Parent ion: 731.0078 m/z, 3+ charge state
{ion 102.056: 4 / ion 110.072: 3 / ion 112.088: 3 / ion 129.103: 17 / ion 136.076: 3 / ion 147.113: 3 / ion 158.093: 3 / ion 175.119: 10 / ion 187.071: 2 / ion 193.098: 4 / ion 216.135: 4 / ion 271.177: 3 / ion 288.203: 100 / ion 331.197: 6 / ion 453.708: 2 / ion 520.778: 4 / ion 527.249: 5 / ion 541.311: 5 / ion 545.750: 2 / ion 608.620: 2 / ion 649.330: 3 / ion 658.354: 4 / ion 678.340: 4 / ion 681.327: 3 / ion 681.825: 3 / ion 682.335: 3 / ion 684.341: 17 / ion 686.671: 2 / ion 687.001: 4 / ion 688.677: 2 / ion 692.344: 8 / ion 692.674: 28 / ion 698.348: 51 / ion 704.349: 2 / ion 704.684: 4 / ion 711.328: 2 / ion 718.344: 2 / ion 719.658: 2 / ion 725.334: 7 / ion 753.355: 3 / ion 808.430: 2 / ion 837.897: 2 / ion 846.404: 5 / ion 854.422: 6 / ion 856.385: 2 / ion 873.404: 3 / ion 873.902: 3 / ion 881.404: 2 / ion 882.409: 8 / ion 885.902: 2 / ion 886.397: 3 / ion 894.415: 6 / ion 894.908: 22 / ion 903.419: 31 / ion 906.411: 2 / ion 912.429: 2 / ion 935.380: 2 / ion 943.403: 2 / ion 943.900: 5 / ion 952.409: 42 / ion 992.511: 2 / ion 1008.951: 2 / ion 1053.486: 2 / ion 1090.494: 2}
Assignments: -
Matches: no reliable match
Neutral mass: 2190.002 Da

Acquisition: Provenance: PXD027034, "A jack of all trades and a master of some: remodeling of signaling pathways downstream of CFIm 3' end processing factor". Sample from Homo sapiens. Conditions of this sample: material: cultured cells (cell line). Source instrument: Q Exactive HF.